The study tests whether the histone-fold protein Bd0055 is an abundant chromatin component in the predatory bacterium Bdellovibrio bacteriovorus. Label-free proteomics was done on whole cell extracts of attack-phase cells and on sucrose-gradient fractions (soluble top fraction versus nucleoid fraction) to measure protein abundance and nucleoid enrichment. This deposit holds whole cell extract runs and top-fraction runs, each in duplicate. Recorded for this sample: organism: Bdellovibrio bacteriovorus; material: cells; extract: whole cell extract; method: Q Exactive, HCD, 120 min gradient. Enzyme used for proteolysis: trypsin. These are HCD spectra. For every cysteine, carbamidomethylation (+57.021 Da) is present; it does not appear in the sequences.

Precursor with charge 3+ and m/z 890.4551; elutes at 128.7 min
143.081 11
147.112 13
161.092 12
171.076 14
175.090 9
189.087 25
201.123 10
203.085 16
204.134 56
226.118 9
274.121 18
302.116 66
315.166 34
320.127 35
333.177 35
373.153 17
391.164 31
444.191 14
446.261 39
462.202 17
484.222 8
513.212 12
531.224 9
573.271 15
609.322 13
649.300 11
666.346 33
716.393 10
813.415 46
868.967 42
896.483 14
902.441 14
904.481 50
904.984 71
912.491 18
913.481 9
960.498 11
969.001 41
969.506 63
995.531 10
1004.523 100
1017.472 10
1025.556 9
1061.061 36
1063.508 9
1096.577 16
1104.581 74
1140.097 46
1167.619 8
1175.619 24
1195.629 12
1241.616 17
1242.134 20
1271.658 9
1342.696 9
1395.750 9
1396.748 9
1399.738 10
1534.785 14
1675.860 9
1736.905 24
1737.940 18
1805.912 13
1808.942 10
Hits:
1. STMAASLAEAPTLRDELVFGYLEGK (99%)
Molecular formula: C118H189N29O39S
Calculated mass: 2668.3418 Da
Precursor mass error: +0.6 ppm
Intensity explained: 79%
Bonds covered: 18 of 24
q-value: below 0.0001
Protein match: Uncharacterized protein (Bd1240, Q6MNK8)
Location: 91-115
Taxon: Bdellovibrio bacteriovorus
Annotated peaks:
  1004.523 y18(2+)
  1104.581 y20(2+)
  904.984 y16(2+) 13C
  302.116 b3-H2O
  969.506 y17(2+) 13C
  204.134 y2
  904.481 y16(2+)
  1140.097 y21(2+)
  813.415 y7
  868.967 y15(2+)
  969.001 y17(2+)
  446.261 y4
  1061.061 y19(2+)
  320.127 b3
  333.177 y3
  315.166 y3-H2O
  666.346 y6
  391.164 b4
  189.087 b2
  1175.619 y22(2+)
  1736.905 y15
  274.121 internal MAA
  912.491 y8
  373.153 b4-H2O
  462.202 b5
  203.085 internal MA
  444.191 b5-H2O
  171.076 b2-H2O
  147.112 y1
  609.322 y5
  161.092 a2
  960.498 y17-NH3(2+)
  143.081 internal AA
  201.123 internal SL
  531.224 b6-H2O
  175.090 internal MA-CO
  1025.556 y9